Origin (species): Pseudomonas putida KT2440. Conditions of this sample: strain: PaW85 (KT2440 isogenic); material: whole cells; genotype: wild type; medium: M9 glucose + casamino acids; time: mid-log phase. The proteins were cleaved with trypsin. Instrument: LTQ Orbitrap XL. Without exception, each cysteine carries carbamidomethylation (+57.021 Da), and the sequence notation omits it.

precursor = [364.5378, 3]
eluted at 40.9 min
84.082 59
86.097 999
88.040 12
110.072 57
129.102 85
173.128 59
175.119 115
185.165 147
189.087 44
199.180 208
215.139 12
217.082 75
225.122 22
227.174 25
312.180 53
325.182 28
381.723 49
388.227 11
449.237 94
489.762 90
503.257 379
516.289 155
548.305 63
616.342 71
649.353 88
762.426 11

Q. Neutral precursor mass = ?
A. The calculation (m/z − 1.00728) × 3 returns 1090.592 Da.

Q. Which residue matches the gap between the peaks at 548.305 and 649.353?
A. Peak-to-peak difference 101.048; matches threonine (T), residue mass 101.048.

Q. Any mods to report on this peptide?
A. Nope.

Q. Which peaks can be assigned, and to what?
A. y1 +R at 175.119; y2 +H at 312.180; y3 +H at 449.237; y3(2+) at 225.122; y4 +V at 548.305; y5 +T at 649.353; y5(2+) at 325.182; y6(2+) +L at 381.723; y8(2+) +SE at 489.762; a2 at 173.128; SE-CO internal at 189.087; LT internal at 215.139; SE internal at 217.082; Imm-L/I at 86.097; Imm-H at 110.072

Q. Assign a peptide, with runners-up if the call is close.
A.
1) LSELTVHHR - firm, 99%

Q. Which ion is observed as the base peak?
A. The peak at m/z 86.097 is the ion Imm-L/I, which here means the immonium ion of leucine or isoleucine.